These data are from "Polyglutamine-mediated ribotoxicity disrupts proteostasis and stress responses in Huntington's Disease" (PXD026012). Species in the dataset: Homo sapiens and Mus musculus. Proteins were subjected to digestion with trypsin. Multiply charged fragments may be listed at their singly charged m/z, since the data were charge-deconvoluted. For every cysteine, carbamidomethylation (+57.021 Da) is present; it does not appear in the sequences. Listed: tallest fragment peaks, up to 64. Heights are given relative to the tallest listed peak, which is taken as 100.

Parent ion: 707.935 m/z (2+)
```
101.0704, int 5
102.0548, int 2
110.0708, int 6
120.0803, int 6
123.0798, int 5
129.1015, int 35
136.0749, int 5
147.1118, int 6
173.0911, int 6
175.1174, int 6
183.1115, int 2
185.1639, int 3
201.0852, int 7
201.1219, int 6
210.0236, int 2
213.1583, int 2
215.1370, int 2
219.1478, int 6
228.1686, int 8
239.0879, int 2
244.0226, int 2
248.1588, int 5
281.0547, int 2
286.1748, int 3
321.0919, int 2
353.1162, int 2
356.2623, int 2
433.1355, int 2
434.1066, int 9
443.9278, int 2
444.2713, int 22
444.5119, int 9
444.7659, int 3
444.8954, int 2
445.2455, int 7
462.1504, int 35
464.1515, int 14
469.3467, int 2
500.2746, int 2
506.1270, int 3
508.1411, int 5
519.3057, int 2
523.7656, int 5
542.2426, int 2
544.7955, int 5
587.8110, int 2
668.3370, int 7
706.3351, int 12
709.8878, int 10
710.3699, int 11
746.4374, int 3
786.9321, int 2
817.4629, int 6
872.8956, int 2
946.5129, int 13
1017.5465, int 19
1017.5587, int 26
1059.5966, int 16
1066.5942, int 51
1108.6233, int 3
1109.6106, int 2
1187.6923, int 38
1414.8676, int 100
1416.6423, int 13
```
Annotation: {"102.05": "immonium E", "129.10": "y1-H2O", "147.11": "y1", "228.17": "b2", "248.16": "y2", "356.26": "b3", "469.35": "b4", "746.44": "y8", "946.51": "y10", "1059.60": "y11", "1187.69": "y12"}
Proposed sequence: VKKLEAAATALATK
Conf.: firm
Could also be: none in contention
Formula: C63H115N17O19; Matched intensity: 22%; Bonds covered: 6 of 13; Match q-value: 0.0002; Organism: Mus musculus; Observed mass: 1413.855 Da; Stretches of unproven order: V1-K2, E5-A6, A7-A12